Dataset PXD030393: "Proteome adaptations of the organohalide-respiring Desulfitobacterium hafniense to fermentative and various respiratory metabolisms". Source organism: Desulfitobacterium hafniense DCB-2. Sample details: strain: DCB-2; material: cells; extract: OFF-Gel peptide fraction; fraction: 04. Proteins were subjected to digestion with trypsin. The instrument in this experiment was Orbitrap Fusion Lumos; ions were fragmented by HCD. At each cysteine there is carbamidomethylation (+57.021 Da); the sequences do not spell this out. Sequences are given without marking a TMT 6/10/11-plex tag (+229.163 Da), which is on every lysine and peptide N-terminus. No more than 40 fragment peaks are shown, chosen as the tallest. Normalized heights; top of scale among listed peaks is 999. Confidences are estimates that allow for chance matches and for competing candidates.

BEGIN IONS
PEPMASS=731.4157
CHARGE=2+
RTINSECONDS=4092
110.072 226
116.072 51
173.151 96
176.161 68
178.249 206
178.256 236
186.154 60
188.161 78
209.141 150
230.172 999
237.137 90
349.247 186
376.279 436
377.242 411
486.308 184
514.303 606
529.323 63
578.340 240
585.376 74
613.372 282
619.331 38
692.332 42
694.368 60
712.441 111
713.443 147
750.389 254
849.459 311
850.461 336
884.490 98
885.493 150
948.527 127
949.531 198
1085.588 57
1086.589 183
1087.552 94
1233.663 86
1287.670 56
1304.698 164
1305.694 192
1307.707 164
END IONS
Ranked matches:
- FHVVGDSDK (0.99)
Modifications: only the fixed ones; Molecular formula: C60[13C]8H106N14[15N]2O19; Theoretical neutral mass: 1460.8029 Da; Intensity explained: 68%; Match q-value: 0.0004; From protein: Uncharacterized protein (Dhaf_0245, B8G0P4); Neutral mass: 1460.817 Da
Fragment ions: 230.172 whole tag | 514.303 b2 | 376.279 y1 | 377.242 b1 | 850.461 y6 iso1 | 849.459 y6 | 613.372 b3 | 750.389 y5 | 578.340 y3 | 110.072 imm. H | 349.247 a1 | 486.308 a2 | 209.141 HV-CO internal | 948.527 y7 | 712.441 b4 | 884.490 b6 | 237.137 HV internal | 585.376 a3 | 1085.588 y8